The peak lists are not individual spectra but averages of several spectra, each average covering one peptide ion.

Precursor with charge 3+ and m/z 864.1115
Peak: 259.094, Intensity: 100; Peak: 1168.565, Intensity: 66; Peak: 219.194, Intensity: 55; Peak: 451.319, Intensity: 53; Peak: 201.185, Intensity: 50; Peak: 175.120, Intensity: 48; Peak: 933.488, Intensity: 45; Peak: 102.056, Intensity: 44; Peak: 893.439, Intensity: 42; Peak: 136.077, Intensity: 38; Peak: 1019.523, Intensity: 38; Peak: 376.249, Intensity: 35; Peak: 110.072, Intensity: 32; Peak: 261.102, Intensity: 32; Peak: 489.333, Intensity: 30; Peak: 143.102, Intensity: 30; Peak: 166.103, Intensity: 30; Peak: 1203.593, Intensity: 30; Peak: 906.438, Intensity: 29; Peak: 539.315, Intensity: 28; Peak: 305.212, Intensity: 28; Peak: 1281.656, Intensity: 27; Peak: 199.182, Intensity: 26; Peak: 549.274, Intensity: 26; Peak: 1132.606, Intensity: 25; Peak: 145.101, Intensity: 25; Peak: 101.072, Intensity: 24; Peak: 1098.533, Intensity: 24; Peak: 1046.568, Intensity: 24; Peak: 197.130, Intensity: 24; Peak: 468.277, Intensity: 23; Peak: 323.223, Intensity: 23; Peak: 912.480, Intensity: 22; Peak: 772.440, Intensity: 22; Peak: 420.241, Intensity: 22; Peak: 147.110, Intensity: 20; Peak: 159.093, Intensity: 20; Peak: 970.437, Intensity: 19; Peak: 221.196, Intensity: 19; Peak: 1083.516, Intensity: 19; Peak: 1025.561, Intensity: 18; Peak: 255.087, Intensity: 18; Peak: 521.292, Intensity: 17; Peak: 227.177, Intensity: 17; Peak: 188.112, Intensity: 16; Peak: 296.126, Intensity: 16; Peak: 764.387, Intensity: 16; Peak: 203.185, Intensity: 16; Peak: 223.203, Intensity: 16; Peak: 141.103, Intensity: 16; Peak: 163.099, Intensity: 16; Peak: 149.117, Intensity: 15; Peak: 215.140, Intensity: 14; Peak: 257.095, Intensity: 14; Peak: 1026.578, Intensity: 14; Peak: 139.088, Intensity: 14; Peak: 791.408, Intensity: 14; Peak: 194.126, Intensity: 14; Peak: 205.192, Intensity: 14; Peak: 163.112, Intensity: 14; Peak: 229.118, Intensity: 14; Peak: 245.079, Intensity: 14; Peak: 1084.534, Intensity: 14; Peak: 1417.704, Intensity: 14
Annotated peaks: 175.120 is y1+, 970.437 is y8+, 1083.516 is y9+, 376.249 is b1+, 489.333 is b2+, 764.387 is b4+, 893.439 is b5+, 1168.565 is b8+, 1281.656 is b9+, 791.408 is y7-CH4SO+, 906.438 is y8-CH4SO+, 1019.523 is y9-CH4SO+, 1132.606 is y10-CH4SO+, 102.056 is imm E, 305.212 is cleaved tag, 1084.534 is y9+ 13C
Interpretation: (itraq8)-ALC(cam)DEFGALLIIDEVM(ox)TGFR - probable, 90%
Molecular formula: C108[13C]7H184N27[15N]O35S2
Share of listed intensity explained: 29%
Backbone bonds with an ion: 9 of 19
Taxon: Escherichia coli

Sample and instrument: Taxonomy: Escherichia coli. Fragmentation used: HCD.